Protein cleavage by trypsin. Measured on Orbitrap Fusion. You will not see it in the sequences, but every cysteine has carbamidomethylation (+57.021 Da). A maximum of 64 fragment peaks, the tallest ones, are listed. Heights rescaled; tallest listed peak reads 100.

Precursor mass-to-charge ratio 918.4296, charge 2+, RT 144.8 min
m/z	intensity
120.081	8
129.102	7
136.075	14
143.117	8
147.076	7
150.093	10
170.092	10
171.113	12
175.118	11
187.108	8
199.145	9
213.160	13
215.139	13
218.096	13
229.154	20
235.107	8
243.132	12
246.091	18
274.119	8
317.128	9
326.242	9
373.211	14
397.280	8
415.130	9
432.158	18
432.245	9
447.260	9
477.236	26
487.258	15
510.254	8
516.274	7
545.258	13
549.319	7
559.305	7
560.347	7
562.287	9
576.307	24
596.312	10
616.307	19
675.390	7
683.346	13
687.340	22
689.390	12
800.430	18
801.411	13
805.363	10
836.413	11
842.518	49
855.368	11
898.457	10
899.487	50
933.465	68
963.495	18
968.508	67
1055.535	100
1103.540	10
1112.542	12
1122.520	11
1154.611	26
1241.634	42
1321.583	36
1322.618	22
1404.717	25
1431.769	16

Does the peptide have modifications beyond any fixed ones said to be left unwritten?
No.

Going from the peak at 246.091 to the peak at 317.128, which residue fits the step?
That is a gap of 71.037, so it matches alanine (A) (residue mass 71.037).

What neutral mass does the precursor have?
By the relation M = (m/z − 1.00728) × 2, M is 1834.845 Da.

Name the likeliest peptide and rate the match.
NMADYSVSPALAAGDPEK - 99%

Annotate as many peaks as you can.
1055.535 -> y11; 968.508 -> y10; 1241.634 -> y13; 1154.611 -> y12; 1404.717 -> y14; 687.340 -> y7; 800.430 -> y8; 246.091 -> b2; 432.158 -> b4; 373.211 -> y3; 136.075 -> immonium Y; 545.258 -> y5; 218.096 -> a2; 317.128 -> b3; 415.130 -> b4-NH3; 129.102 -> y1-H2O

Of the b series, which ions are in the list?
b2, b3 and b4.

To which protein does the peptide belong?
ABC transporter substrate-binding protein (CYJ22_01385, A0A2I1I239), residues 84 to 101 (other genes whose proteins hold it: 2).

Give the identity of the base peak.
The m/z 1055.535 peak is y11, meaning the last 11 residues (SPALAAGDPEK), charge 1+.